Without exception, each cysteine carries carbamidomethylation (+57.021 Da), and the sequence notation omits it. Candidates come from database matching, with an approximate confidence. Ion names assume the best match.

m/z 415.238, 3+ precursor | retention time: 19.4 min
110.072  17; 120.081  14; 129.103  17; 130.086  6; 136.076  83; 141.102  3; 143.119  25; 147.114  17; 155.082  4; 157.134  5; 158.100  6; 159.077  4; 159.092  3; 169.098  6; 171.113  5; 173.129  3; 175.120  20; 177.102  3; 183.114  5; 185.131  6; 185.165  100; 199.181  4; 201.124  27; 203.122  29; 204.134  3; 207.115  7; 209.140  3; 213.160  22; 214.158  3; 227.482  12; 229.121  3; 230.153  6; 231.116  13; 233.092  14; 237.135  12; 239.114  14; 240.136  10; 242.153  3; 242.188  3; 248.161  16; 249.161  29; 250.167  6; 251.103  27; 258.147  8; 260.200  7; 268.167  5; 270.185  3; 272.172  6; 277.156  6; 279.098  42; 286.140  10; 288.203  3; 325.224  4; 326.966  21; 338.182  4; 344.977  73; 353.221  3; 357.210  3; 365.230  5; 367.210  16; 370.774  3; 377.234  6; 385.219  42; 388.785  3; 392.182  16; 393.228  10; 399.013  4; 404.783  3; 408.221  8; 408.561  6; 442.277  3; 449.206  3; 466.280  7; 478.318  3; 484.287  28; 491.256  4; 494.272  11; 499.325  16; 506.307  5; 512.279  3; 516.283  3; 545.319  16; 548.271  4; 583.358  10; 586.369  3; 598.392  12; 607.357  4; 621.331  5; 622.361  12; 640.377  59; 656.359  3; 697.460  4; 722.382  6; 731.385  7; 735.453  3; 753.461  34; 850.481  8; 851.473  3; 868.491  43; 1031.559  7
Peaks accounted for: H immonium = 110.072, y1-H2O = 129.103, y1-NH3 = 130.086, Y immonium = 136.076, LG-CO internal = 143.119, y1 = 147.114, LG internal = 171.113, a2 = 185.165, VH-CO internal = 209.140, b2 = 213.160, y2-H2O = 230.153, VH internal = 237.135, HT internal = 239.114, y2 = 248.161, LY-CO internal = 249.161, YD-CO internal = 251.103, LY internal = 277.156, YD internal = 279.098, DLG internal = 286.140, VHT internal = 338.182, y3-H2O = 367.210, y7 2+ = 377.234, y3 = 385.219, LYD internal = 392.182, GVVH internal = 393.228, YDLG internal = 449.206, y4-H2O = 466.280, y4 = 484.287, b4 = 491.256, y9 2+ = 516.283, y5 = 583.358, y6-H2O = 622.361, y6 = 640.377, y7-H2O = 735.453, y7 = 753.461, y8-H2O = 850.481, y8-NH3 = 851.473, y8 = 868.491, y9 = 1031.559
Call: VLYDLGVVHTK
Estimated confidence: confident, 99%
Modifications: none | Theoretical neutral mass: 1242.6972 Da | Matched intensity: 61% | Cleavages seen: 9 of 10 | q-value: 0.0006 | Observed mass: 1242.692 Da | Residues the ladder does not order: V1-L2

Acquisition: Digestion of the proteins employed trypsin. Data were collected with HCD fragmentation on Q Exactive HF.